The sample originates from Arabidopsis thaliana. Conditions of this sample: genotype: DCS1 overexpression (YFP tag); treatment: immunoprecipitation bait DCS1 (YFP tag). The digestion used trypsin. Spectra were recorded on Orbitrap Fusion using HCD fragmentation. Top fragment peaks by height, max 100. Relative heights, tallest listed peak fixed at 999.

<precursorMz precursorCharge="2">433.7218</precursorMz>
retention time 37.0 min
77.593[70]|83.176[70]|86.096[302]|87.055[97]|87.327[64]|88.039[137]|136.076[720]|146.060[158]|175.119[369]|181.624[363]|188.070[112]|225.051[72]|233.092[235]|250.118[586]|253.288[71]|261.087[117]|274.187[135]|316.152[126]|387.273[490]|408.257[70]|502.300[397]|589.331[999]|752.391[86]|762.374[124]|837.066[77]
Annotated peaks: y1 175.119 | y2 274.187 | y3 387.273 | y4 502.300 | y5 589.331 | y6 752.391 | b2-NH3 261.087 | a1 87.055 | a2 250.118 | int. SDL 316.152 | imm(L/I) 86.096 | imm(D) 88.039 | imm(Y) 136.076
Assignment: NYSDLVR
Match confidence: secure, 99%
Modifications: none
Formula: C37H59N11O13
Mass error: -0.4 ppm
Share of listed intensity explained: 75%
Backbone bonds with an ion: 6 of 6
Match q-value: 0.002
Taxon: Arabidopsis thaliana
Measured neutral mass: 865.429 Da
Residues whose order the peaks leave open: none